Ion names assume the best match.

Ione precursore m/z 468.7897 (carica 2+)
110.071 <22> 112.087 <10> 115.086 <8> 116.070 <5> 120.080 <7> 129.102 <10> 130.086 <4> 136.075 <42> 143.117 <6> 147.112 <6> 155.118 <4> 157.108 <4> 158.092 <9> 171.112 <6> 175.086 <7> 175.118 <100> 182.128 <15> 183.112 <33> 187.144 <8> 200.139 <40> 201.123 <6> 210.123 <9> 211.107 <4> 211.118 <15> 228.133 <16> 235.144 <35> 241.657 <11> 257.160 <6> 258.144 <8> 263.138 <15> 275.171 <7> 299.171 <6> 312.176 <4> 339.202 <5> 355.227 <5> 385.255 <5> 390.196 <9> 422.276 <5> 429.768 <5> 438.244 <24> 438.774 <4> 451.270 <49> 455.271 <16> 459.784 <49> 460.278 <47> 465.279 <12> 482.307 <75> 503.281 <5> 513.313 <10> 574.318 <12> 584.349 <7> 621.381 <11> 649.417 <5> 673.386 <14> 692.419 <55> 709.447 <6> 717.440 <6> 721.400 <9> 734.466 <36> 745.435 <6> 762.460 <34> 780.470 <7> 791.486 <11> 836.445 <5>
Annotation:
175.118: y_1 +R
385.255: y_3 +PI
482.307: y_4 +P
241.657: y_4++
709.447: y_6 +AR
355.227: y_6++
228.133: b_2 +QV
299.171: b_3 +A
455.271: b_4 +R
762.460: b_7 +PPI
157.108: y_1-H2O
158.092: y_1-NH3
465.279: y_4-NH3
621.381: y_5-NH3
692.419: y_6-NH3
791.486: y_7-NH3
210.123: b_2-H2O
211.107: b_2-NH3
438.244: b_4-NH3
745.435: b_7-NH3
200.139: a_2
734.466: a_7
459.784: parent-H2O++
460.278: parent-NH3++
143.117: VA-CO internal
171.112: VA internal
112.087: immonium R-NH3
ID: QVARPPIR [0.50]; QVARPPLR [0.50]
The sequence fits with Ile and with Leu.
Precursor neutral mass: 935.565 Da

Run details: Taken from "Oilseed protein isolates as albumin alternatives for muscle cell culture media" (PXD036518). Recorded for this sample: organism: Brassica napus; material: rapeseed protein isolate; extract: alkaline extraction, acid precipitation, soluble at pH 7.2, ultrafiltration 3 kDa. Enzyme used for proteolysis: trypsin. Setup: Orbitrap Exploris 480, HCD.